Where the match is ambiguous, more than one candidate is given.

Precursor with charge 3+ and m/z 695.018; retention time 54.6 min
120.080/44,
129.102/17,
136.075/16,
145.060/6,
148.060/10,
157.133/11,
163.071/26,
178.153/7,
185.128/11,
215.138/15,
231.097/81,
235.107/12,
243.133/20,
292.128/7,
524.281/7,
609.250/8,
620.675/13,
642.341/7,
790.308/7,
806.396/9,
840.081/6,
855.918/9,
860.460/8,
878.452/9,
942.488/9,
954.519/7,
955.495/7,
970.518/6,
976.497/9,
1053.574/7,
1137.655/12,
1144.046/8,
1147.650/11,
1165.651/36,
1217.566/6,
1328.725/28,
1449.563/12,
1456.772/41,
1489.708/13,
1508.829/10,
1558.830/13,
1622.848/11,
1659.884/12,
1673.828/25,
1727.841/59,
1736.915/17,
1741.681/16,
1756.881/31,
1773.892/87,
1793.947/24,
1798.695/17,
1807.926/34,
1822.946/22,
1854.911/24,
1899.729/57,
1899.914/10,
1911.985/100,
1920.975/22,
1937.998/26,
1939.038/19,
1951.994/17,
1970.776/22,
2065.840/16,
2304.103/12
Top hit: ISSHVKAIDTIYQTTDFSG
Chance of being right: 0.90
Calculated mass: 2082.0269 Da; Cleavages seen: 6 of 18; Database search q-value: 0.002; Taxon: Bos taurus; Precursor neutral mass: 2082.032 Da; Order not shown by the fragments: I1-V5, K6-I11, T14-D16, S18-G19
Annotated peaks:
mz,ion
120.080,imm F
136.075,imm Y
145.060,y2-H2O
163.071,y2
292.128,y3-H2O
524.281,b5
609.250,y6-H2O
878.452,b16-H2O(2+)
1137.655,a11
1147.650,b11-H2O
1165.651,b11
1328.725,b12
1456.772,b13
1756.881,b16-NH3
1773.892,b16
1920.975,b17

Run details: Species sampled: Bos taurus. Data were acquired on peptides that had not been treated with a protease.